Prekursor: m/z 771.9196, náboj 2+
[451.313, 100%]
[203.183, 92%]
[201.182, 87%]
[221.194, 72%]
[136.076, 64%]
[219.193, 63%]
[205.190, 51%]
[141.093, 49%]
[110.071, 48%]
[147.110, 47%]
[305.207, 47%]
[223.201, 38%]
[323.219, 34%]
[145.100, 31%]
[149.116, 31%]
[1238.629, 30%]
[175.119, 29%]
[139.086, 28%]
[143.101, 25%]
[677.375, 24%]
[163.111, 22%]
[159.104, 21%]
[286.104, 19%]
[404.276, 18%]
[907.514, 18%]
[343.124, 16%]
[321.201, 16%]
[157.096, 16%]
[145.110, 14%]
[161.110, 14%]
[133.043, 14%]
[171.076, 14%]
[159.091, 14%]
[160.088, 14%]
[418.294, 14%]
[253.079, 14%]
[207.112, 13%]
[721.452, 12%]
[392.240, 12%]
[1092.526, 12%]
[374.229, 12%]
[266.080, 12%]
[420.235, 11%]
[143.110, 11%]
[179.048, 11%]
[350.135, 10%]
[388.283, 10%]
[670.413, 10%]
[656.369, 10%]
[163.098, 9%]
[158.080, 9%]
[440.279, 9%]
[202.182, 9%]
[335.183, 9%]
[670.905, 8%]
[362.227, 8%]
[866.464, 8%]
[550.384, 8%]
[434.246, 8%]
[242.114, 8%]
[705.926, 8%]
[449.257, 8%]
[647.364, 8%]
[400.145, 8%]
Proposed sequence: [+304.2054]-SGLDWNDK[+304.2054]
Reliability: 30%
Neutral mass: 1541.825 Da
Marked peaks: y1 (451.31), y4 (866.46), b1 (392.24), b4 (677.38), b7 (1092.53), imm W (159.09)

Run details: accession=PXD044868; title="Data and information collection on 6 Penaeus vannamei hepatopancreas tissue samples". Taxonomy: Penaeus vannamei. Sample details: material: hepatopancreas; treatment: white spot syndrome virus infection; time: 12 h post infection. Enzyme used for proteolysis: trypsin. The mass spectrometer was Q Exactive HF.